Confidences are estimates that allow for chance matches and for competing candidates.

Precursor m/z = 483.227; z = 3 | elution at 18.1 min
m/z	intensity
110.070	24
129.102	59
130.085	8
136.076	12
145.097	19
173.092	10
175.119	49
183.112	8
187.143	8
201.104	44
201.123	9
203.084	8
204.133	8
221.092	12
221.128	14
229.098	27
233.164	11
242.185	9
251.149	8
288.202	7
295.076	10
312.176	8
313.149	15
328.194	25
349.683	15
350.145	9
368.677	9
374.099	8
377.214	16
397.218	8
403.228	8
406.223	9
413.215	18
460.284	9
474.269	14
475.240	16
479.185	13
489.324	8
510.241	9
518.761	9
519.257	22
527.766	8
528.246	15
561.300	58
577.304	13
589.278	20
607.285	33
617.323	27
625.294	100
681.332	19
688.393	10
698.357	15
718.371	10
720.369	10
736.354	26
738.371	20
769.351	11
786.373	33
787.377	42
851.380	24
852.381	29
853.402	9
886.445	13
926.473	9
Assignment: M(ox)M(ox)VQDLHSALDR
Conf.: 0.99
PTMs: oxidation on M1 and oxidation on M2; Matched intensity: 26%; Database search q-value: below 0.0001
Explained peaks:
110.070	24	imm H
129.102	59	none
130.085	8	none
136.076	12	none
145.097	19	none
173.092	10	none
175.119	49	y1+
183.112	8	none
187.143	8	none
201.104	44	none
201.123	9	none
203.084	8	none
204.133	8	none
221.092	12	none
221.128	14	none
229.098	27	none
233.164	11	none
242.185	9	none
251.149	8	none
288.202	7	none
295.076	10	b2+
312.176	8	none
313.149	15	none
328.194	25	none
349.683	15	y6++
350.145	9	none
368.677	9	none
374.099	8	none
377.214	16	none
397.218	8	y7-H2O++
403.228	8	y3+
406.223	9	y7++
413.215	18	none
460.284	9	none
474.269	14	y4+
475.240	16	none
479.185	13	b8-NH3++
489.324	8	none
510.241	9	none
518.761	9	y9-H2O++
519.257	22	y9-NH3++
527.766	8	y9++
528.246	15	none
561.300	58	y5+
577.304	13	y10++
589.278	20	none
607.285	33	none
617.323	27	none
625.294	100	none
681.332	19	y6-NH3+
688.393	10	none
698.357	15	y6+
718.371	10	none
720.369	10	none
736.354	26	none
738.371	20	none
769.351	11	none
786.373	33	none
787.377	42	none
851.380	24	none
852.381	29	none
853.402	9	none
886.445	13	none
926.473	9	y8+

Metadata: Protein cleavage by trypsin. Recorded with HCD fragmentation (instrument: Orbitrap Fusion Lumos).